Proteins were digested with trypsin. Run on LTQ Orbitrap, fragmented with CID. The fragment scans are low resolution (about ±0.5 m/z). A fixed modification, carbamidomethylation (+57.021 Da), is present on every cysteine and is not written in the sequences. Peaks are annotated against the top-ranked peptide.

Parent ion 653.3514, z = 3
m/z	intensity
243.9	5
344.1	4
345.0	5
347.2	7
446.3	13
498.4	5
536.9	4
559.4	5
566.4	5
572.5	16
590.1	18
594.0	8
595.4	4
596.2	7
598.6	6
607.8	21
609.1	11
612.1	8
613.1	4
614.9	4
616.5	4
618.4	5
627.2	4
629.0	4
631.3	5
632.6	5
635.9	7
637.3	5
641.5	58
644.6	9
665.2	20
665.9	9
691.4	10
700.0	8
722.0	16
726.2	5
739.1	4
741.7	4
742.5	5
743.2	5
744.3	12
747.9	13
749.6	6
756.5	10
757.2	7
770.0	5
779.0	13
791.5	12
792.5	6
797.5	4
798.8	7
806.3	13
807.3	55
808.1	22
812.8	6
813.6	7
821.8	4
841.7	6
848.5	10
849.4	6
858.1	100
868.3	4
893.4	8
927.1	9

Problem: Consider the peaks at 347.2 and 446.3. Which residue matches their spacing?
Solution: Difference 99.1, in line with valine (V) (residue mass 99.1).

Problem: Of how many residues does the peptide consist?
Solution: 20 residues in total.

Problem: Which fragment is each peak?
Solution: 347.2 (y3 +ATR) | 446.3 (y4 +V) | 559.4 (y5 +L) | 536.9 (y10++) | 665.2 (y13++ +DAA) | 722.0 (y14++ +I) | 779.0 (y15++ +N) | 807.3 (y16++ +G) | 858.1 (y17++ +T) | 345.0 (b4) | 806.3 (b17++) | 691.4 (b15-H2O++) | 747.9 (b16-H2O++) | 572.5 (y11++ or y17+++) | 607.8 (b13++ or y12++) | 744.3 (b8 or y7)

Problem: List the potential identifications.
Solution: DGATGNIDAATKVGQLVATR
Assignment confidence: 99%

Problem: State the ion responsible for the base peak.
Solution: The ion at m/z 858.1 is y17++, corresponding to the last 17 residues (TGNIDAATKVGQLVATR), charge 2+.

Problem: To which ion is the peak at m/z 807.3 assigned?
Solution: The peak at m/z 807.3 is y16++: the last 16 residues (GNIDAATKVGQLVATR), charge 2+.

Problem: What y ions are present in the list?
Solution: y3, y4, y5, y10, y13, y14, y15, y16 and y17.